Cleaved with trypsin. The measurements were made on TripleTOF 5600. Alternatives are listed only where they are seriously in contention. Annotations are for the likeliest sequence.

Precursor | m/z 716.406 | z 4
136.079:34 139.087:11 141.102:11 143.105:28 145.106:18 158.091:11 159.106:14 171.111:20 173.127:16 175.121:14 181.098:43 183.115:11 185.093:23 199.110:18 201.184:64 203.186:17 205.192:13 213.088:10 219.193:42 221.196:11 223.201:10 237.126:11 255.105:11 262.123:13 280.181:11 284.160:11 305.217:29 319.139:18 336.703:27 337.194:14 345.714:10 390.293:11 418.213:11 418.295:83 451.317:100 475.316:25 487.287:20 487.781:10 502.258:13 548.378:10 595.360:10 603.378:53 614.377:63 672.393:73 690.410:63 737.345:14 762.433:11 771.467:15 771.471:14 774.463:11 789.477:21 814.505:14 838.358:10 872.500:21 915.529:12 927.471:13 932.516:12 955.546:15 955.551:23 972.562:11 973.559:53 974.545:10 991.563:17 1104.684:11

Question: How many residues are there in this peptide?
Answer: A total of 21 residues.

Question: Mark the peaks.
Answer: 451.317 y_1 | 614.377 y_2 | 814.505 y_4 | 915.529 y_5 | 418.295 b_1 | 475.316 b_2 | 603.378 b_3 | 690.410 b_4 | 789.477 b_5 | 991.563 b_7 | 672.393 b_4-H2O | 771.467 b_5-H2O | 872.500 b_6-H2O | 973.559 b_7-H2O | 974.545 b_7-NH3 | 319.139 internal GFN

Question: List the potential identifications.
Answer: {"[iTRAQ8plex]-LGQSVTTIPTVGFNVETVTYK[iTRAQ8plex]": 0.99}

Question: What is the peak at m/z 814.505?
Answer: It is y_4 at m/z 814.505: the last 4 residues (VTYK), charge 1+.

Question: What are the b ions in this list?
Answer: b1, b2, b3, b4, b5 and b7.

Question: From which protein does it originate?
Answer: ADP-ribosylation factor 6 (ARF6, P62330), residues 35 to 55.

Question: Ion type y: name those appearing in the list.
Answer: y1, y2, y4 and y5.